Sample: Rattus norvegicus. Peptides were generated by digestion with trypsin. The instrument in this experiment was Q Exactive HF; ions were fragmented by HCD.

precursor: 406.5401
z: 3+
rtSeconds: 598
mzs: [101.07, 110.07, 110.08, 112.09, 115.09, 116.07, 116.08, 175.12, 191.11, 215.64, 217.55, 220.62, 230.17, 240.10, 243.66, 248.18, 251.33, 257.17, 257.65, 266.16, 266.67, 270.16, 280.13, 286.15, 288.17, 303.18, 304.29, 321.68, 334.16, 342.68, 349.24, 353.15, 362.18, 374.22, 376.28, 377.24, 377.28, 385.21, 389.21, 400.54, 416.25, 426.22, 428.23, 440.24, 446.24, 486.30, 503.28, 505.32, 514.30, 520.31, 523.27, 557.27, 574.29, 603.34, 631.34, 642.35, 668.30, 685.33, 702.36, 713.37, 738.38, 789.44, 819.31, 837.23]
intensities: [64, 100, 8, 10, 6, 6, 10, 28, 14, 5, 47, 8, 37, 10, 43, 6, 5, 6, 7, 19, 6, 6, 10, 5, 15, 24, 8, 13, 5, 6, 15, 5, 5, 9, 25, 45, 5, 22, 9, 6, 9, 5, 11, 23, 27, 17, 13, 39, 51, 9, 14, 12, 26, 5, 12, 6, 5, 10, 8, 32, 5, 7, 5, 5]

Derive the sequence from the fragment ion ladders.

Converting the precursor at m/z 406.5401 (3+) to neutral mass gives 1216.598 Da.

y ions: C-terminus first, starting mass water plus a proton (19.018):
y1 175.12: +156.10 = R
y2 303.18: +128.06 = Q
y3 440.24: +137.06 = H
Taking the last y ion from MH+ leaves 777.37 = a gap (residues unknown)

b ladder as read from the N-terminus, with a proton (1.007) as the base:
b1 416.25: +415.24 = W with the terminal +229.16
b2 503.28: +87.03 = S
b3 631.34: +128.06 = Q

b 631.34 plus y 440.24 differs from the neutral mass plus two protons by 147.03 = M(+15.99)

Result: [+229.1629]-WSQM[+15.9949]HQR, 1216.597 Da (calculated).

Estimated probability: 98%
Peak labels: imm(Q) = 101.07; imm(H) = 110.07; imm(R-NH3) = 112.09; y1 = 175.12; y3++ = 220.62; tag ion = 230.17; y2-NH3 = 286.15; y2 = 303.18; parent-CH4SO+++ = 385.21; b1 = 416.25; y3 = 440.24; b2 = 503.28; y4-CH4SO = 523.27; a3 = 603.34; b3 = 631.34